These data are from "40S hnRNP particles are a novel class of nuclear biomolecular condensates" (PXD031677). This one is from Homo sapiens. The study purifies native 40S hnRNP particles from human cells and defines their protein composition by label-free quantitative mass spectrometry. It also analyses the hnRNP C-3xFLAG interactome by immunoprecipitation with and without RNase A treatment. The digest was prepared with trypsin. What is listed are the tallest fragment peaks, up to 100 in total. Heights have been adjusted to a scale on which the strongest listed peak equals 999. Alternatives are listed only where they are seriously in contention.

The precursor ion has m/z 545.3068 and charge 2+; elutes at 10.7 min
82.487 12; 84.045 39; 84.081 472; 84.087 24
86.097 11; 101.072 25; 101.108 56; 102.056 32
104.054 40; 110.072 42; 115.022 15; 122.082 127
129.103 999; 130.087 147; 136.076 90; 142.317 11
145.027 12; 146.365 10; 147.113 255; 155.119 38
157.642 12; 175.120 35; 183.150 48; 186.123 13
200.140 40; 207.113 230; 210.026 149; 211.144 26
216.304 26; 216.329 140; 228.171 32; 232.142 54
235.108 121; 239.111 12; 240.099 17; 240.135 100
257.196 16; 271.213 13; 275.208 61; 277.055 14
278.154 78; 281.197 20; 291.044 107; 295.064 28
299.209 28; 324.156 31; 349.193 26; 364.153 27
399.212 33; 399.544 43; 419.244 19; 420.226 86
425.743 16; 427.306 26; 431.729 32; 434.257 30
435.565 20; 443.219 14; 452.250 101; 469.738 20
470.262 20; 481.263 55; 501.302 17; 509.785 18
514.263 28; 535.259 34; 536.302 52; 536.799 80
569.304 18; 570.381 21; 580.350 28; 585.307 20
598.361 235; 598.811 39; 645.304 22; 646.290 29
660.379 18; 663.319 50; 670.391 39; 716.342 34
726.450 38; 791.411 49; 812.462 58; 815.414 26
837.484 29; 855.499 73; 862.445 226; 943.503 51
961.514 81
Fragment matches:
147.113 y1
278.154 y2
349.193 y3
420.226 y4
535.259 y5
663.319 y6
791.411 y7
862.445 y8
431.729 y8++
961.514 y9
481.263 y9++
228.171 b2
299.209 b3
427.306 b4
670.391 b6
812.462 b8
943.503 b9
129.103 y1-H2O
130.087 y1-NH3
645.304 y6-H2O
646.290 y6-NH3
211.144 b2-NH3
281.197 b3-H2O
101.108 a1
271.213 a3
536.302 precursor-H2O++
536.799 precursor-NH3++
84.045 imm. Q-NH3
84.081 imm. K-NH3
101.072 imm. Q
104.054 imm. M
Likeliest peptide: KVAKQDAAMK
Estimated probability: 0.99
Mass error: -2.0 ppm; Cleavages seen: 9 of 9; Protein match: Double-stranded RNA-specific adenosine deaminase (ADAR, P55265); Measured neutral mass: 1088.599 Da; Order not shown by the fragments: none
Another precursor seems to contribute: AYEKPPEKK/2 at m/z 545.30, with b2 235.108, y2 275.208, b3 364.153, y4 501.302, y5 598.361, y6 726.450, y7 855.499